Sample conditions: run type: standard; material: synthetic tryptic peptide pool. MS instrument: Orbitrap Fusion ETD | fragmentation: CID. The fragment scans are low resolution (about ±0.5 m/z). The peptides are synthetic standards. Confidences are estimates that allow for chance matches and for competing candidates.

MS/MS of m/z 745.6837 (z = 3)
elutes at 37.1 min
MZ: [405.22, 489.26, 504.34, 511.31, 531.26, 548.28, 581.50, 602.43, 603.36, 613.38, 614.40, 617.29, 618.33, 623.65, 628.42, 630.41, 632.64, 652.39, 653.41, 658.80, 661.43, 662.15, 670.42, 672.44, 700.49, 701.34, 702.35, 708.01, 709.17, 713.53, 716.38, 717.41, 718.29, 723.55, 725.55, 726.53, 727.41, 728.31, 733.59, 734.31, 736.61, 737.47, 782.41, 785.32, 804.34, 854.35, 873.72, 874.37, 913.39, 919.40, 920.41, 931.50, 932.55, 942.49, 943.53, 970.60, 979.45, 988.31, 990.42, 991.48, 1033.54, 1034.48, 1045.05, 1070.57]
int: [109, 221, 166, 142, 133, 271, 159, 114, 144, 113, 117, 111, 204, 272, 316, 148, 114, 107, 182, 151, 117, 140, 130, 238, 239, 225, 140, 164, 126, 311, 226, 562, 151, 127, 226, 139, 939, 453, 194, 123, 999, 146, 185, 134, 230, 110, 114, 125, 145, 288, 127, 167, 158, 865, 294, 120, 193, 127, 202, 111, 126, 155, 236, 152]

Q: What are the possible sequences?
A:
* TDERGILQGDC(cam)ADWETQLK (confidence 99%)

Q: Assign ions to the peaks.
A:
- y7+, 919.40
- b18++, 1045.05
- y6+, 804.34
- b13++, 716.38
- y4+, 489.26
- y5+, 618.33
- y8+, 990.42
- y13++, 782.41
- b12++, 658.80
- b8+, 913.39
- b7+, 785.32
- y7+ isotope, 920.41
- b17++, 988.31
- y8+ isotope, 991.48

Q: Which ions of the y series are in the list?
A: y4, y5, y6, y7, y8 and y13.

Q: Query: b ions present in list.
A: b7, b8, b12, b13, b17 and b18.

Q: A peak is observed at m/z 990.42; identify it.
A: m/z 990.42 is identified as y8+, representing the last 8 residues (ADWETQLK), charge 1+.